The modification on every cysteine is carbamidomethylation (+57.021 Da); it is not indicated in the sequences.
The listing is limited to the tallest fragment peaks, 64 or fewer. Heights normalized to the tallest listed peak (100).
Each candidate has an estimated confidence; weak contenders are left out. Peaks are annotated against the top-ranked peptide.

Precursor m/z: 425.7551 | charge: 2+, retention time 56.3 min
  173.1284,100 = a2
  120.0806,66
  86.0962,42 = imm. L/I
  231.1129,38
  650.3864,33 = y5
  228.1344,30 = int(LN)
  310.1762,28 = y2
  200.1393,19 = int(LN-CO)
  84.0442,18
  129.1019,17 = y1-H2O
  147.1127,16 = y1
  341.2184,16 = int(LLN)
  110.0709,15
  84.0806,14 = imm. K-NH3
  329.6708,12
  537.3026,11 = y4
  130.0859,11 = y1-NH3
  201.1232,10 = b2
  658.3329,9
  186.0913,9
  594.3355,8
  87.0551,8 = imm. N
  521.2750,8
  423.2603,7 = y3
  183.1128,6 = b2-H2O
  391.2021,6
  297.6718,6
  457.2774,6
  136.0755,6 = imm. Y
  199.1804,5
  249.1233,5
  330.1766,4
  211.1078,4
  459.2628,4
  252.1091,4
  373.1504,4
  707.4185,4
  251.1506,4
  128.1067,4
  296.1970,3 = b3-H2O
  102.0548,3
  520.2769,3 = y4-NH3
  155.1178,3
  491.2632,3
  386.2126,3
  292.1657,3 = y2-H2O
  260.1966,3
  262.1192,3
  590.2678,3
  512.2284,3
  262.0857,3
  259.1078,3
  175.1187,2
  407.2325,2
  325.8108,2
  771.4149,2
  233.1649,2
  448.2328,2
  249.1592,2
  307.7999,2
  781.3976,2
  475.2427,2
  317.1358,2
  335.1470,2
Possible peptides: {"SLLNIYK": "confident"}
Molecular formula: C40H67N9O11; Matched intensity: 57%; Cleavages seen: 5 of 6; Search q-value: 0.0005; Protein: Phospholipase A1 (KIW84_073650, A0A9D4VPA0); Protein's organism: Pisum sativum; Precursor neutral mass: 849.496 Da; Residues whose order the peaks leave open: S1-L2

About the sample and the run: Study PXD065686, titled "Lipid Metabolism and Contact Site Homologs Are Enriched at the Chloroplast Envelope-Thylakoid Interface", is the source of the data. Sample organism: Lathyrus oleraceus. Experimental condition: material: chloroplast membrane fraction; extract: sucrose gradient membrane fraction, in-gel tryptic digest. Enzymatic digestion was performed using trypsin. Instrument | Orbitrap Eclipse.